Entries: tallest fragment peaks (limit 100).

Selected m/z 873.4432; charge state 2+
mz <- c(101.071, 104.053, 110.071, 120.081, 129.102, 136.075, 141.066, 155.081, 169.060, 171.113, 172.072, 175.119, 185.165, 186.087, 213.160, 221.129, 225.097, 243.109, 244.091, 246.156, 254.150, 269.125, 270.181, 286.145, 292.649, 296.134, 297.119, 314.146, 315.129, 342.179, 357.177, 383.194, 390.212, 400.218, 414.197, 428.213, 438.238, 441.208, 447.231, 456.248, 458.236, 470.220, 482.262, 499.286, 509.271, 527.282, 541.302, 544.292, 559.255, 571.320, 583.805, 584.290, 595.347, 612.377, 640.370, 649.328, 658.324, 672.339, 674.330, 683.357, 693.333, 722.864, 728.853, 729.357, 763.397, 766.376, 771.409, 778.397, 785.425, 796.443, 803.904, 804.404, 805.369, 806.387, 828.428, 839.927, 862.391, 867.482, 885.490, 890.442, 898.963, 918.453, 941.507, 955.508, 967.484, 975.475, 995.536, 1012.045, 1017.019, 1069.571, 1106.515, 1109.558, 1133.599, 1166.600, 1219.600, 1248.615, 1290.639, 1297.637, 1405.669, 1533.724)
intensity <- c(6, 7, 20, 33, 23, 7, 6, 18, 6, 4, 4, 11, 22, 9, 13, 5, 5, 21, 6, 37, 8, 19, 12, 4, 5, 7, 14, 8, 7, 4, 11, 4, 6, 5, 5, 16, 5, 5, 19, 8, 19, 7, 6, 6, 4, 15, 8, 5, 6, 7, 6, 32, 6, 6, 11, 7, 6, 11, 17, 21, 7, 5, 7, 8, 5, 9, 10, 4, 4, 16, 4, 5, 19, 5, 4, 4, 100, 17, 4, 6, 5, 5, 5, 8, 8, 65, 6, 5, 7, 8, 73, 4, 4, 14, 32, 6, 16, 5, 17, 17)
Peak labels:
175.119  y1
246.156  y2
458.236  y4
571.320  y5
674.330  y6
805.369  y7
862.391  y8
975.475  y9
1106.515  y10
1219.600  y11
1290.639  y12
1405.669  y13
1533.724  y15
213.160  b2
270.181  b3
456.248  b5
527.282  b6
640.370  b7
771.409  b8
941.507  b10
441.208  y4-NH3
438.238  b5-H2O
509.271  b6-H2O
185.165  a2
499.286  a6
171.113  internal-LG
244.091  internal-GAD
315.129  internal-GADA
357.177  internal-LGAD
104.053  Imm-M
Peptide matches:
1. VLGADALMLGMCLPDAR [near certain]
Mods: none; Precursor error: +2.5 ppm; Matched intensity: 48%; Bonds covered: 14 of 16; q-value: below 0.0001; Protein match: Peptidase M20 (Amuc_1759, B2UMM1); Protein positions: 417-433; Protein's organism: Akkermansia muciniphila; Observed mass: 1744.872 Da; Stretches of unproven order: V1-L2, P14-D15

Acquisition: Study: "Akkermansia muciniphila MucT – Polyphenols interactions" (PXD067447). The sample was sourced from Akkermansia muciniphila ATCC BAA-835. Experimental condition: strain: MucT (ATCC BAA-835); material: cells; medium: basal medium; treatment: vehicle control; time: 21 h. Peptides were generated by digestion with trypsin. For these measurements the instrument was Orbitrap Exploris 480 and fragmentation was done by HCD.